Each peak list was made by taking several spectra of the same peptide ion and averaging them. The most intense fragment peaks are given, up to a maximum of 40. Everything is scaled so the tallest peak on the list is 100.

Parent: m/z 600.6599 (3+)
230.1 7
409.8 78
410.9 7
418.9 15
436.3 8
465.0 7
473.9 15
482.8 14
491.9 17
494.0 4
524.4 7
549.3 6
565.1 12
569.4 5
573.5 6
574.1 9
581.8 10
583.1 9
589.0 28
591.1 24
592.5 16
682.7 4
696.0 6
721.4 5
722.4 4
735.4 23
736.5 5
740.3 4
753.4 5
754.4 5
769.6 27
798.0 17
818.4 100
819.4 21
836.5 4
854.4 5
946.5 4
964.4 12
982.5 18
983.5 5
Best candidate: EVKPISVTQPEGVNFR (0.99)
PTMs: none
Calculated mass: 1798.9577 Da
Matched intensity: 65%
Bonds covered: 6 of 15
Source protein: Copper amine oxidase 1 (cao1, Q9P7F2)
Residues: 240-255
Species: Schizosaccharomyces pombe
What each peak is: 409.8 y7++; 418.9 b8-H2O++; 473.9 y8++; 482.8 b9-H2O++; 491.9 b9++; 524.4 y9++; 549.3 b5-H2O; 565.1 y10-H2O++; 574.1 y10++; 592.5 y5; 721.4 y6; 735.4 b7-H2O; 753.4 b7; 818.4 y7; 819.4 y7 13C; 854.4 b8; 946.5 y8; 982.5 b9; 983.5 b9 13C

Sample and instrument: The sample comes from Schizosaccharomyces pombe. The fragments were produced by CID. Fragment masses are of low resolution, good to about 0.5 m/z.